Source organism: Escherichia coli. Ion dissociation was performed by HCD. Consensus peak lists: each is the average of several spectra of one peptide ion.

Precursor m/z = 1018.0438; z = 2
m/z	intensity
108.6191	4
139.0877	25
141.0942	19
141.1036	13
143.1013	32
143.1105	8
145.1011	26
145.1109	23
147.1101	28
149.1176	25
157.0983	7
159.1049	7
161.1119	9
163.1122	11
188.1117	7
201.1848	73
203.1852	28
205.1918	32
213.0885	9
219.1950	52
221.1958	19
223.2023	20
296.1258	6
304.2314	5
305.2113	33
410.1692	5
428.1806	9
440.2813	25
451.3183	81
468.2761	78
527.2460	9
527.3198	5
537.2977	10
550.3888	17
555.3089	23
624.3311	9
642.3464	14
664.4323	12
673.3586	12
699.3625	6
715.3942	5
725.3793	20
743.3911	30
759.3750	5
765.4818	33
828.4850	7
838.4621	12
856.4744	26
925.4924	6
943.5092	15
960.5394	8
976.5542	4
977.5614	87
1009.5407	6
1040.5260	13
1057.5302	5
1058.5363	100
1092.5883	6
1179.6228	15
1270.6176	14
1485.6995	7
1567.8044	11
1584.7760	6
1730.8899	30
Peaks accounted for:
mz,ion
451.3183,y1
550.3888,y2
664.4323,y3
765.4818,y4
977.5614,y6
1092.5883,y7
1179.6228,y8
1567.8044,y12
468.2761,b1
555.3089,b2
642.3464,b3
743.3911,b4
856.4744,b5
943.5092,b6
1058.5363,b7
1270.6176,b9
1485.6995,b11
1584.7760,b12
960.5394,y6-NH3
537.2977,b2-H2O
624.3311,b3-H2O
725.3793,b4-H2O
838.4621,b5-H2O
925.4924,b6-H2O
1040.5260,b7-H2O
440.2813,a1
527.3198,a2
715.3942,a4
828.4850,a5
1009.5407,prec-NH3++
213.0885,DP internal
428.1806,PDTN internal
527.2460,PDTNV internal
305.2113,intact tag
Candidate peptides: {"[+304.2054]-YSSTISDPDTNVK[+304.2054]": "99%"}
Modified residues: an iTRAQ 8-plex tag on the N-terminus and an iTRAQ 8-plex tag on K13 | Theoretical neutral mass: 2034.0731 Da | Share of listed intensity explained: 58% | Bond coverage: 11 of 12 | Species: Escherichia coli | Order taken from the database: P8-D9